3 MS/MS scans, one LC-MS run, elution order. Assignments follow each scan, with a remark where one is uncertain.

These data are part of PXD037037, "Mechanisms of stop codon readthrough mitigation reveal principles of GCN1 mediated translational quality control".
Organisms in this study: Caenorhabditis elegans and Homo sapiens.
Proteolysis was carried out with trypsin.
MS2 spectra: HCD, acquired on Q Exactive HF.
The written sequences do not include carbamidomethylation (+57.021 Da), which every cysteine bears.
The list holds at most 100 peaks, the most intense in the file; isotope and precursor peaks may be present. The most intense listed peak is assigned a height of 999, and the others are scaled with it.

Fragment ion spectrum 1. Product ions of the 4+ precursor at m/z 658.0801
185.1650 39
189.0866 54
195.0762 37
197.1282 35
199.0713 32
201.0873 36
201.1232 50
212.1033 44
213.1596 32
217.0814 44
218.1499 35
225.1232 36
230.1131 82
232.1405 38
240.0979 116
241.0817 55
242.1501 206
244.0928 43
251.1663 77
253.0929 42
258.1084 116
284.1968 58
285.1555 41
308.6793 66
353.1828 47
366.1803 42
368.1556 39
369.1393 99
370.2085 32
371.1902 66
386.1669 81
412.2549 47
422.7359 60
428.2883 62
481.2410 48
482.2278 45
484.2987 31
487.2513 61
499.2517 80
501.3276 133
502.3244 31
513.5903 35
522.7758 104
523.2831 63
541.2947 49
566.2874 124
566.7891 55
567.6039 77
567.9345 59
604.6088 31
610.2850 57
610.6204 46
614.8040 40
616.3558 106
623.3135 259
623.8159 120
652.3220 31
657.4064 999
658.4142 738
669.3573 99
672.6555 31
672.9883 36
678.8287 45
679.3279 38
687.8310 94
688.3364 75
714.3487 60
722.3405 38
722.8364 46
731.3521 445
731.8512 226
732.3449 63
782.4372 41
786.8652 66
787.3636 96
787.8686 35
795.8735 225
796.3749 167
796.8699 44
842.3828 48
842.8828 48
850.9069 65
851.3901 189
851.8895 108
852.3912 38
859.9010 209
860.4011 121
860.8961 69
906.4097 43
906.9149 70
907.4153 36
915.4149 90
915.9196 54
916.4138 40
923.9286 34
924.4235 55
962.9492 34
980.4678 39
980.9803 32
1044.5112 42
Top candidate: AVIQEQLQQESENSAELDDIRGR at M+1, almost certain
Monoisotopic mass: 2627.2787 Da
Species: Caenorhabditis elegans
Precursor neutral mass: 2628.291 Da (M+1 peak)
Explained peaks:
int. VI-CO 185.1650
int. ES-CO 189.0866
int. ES-H2O 199.0713
int. AE 201.0873
int. VI 213.1596
int. ES 217.0814
int. QE-CO 230.1131
y2 232.1405
int. QE-H2O 240.0979
int. IQ 242.1501
int. EN 244.0928
y4²⁺ 251.1663
int. QE 258.1084
b3 284.1968
y5²⁺ 308.6793
int. IQE-H2O 353.1828
int. QEQ-H2O 368.1556
int. QLQ 370.2085
int. IQE 371.1902
int. QEQ 386.1669
b4 412.2549
y7²⁺ 422.7359
y4-NH3 484.2987
y8²⁺ 487.2513
int. IQEQ 499.2517
y4 501.3276
y9²⁺ 522.7758
b5 541.2947
y10²⁺ 566.2874
y10²⁺ 13C 566.7891
y11-NH3²⁺ 614.8040
y5 616.3558
y11²⁺ 623.3135
y11²⁺ 13C 623.8159
b6-NH3 652.3220
b6 669.3573
y12-H2O²⁺ 678.8287
y12-H2O²⁺ 13C 679.3279
y12²⁺ 687.8310
y12²⁺ 13C 688.3364
y6-NH3 714.3487
y13-H2O²⁺ 722.3405
y13-NH3²⁺ 722.8364
y13²⁺ 731.3521
y13²⁺ 13C 731.8512
b7 782.4372
y14-H2O²⁺ 786.8652
y14-NH3²⁺ 787.3636
y14-NH3²⁺ 13C 787.8686
y14²⁺ 795.8735
y14²⁺ 13C 796.3749
y14²⁺ 13C2 796.8699
y15-H2O²⁺ 850.9069
y15-NH3²⁺ 851.3901
y15-NH3²⁺ 13C 851.8895
y15-NH3²⁺ 13C2 852.3912
y15²⁺ 859.9010
y15²⁺ 13C 860.4011
y15²⁺ 13C2 860.8961
y16-NH3²⁺ 915.4149
y16-NH3²⁺ 13C 915.9196
y16-NH3²⁺ 13C2 916.4138
y16²⁺ 923.9286
y16²⁺ 13C 924.4235
y17²⁺ 980.4678
y18²⁺ 1044.5112

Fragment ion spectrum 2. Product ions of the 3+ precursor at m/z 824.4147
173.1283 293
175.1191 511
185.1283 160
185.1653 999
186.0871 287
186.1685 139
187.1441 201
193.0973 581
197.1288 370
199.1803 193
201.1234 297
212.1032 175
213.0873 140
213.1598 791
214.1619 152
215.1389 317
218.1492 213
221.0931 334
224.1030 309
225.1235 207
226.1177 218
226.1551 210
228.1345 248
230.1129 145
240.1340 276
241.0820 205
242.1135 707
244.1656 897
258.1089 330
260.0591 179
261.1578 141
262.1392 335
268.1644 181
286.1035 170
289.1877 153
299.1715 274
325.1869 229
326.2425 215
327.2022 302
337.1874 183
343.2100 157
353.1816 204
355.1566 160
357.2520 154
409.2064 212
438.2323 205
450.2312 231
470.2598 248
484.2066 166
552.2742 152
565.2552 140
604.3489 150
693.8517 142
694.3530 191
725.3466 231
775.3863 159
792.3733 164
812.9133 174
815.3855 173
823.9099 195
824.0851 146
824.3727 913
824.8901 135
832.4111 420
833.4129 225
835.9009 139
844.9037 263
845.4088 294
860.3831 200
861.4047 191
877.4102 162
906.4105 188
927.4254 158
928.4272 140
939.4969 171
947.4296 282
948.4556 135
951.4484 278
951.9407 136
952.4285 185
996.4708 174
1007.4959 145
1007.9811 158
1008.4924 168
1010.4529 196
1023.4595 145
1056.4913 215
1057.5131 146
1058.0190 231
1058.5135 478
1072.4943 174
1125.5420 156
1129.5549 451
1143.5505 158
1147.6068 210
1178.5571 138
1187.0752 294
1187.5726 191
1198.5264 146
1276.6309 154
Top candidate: APVQEEKPPAEM[Oxidation]TEAEIAMLAAK at M+1, less likely
Precursor neutral mass: 2470.222 Da (M+1 peak)
Explained peaks:
y2-NH3 201.1234
y2 218.1492
b3 268.1644
y3 289.1877
y6 604.3489
y16-CH4SO²⁺ 812.9133
precursor³⁺ 824.0851
y16-H2O²⁺ 835.9009
y16²⁺ 844.9037
y16²⁺ 13C 845.4088
b16²⁺ 877.4102
y11 1147.6068
y12-H2O 1276.6309

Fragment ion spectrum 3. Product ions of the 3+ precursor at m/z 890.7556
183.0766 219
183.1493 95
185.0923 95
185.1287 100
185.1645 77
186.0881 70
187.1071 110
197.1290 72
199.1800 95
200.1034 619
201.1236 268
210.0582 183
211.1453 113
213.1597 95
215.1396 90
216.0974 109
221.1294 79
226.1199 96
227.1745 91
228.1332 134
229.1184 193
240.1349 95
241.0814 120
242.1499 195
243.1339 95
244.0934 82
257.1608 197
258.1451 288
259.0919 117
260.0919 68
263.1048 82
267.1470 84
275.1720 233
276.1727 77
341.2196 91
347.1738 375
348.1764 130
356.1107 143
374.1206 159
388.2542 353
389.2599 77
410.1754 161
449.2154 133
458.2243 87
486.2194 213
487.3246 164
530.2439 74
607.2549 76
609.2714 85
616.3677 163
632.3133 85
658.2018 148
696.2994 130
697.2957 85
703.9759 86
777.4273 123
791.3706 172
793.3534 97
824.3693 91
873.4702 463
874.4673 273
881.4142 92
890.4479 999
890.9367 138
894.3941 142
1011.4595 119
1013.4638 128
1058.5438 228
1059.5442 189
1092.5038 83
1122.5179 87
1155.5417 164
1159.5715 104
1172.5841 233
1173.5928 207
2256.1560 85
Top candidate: AQFFDSQSVEEDINGQGAEEVIQK at M+2, almost certain
Monoisotopic mass: 2667.2300 Da
Species: Caenorhabditis elegans
Precursor neutral mass: 2669.245 Da (M+2 peak)
Explained peaks:
b2-NH3 183.0766
b2 200.1034
y2-H2O 257.1608
y2-NH3 258.1451
y2 275.1720
y2 13C 276.1727
int. VIQ 341.2196
b3 347.1738
b3 13C 348.1764
int. EED-H2O 356.1107
int. EED 374.1206
y3 388.2542
y3 13C 389.2599
y4 487.3246
b5 609.2714
y5 616.3677
b6 696.2994
b7 824.3693
y8 873.4702
y8 13C 874.4673
y10 1058.5438
y10 13C 1059.5442
y11 1172.5841
y11 13C 1173.5928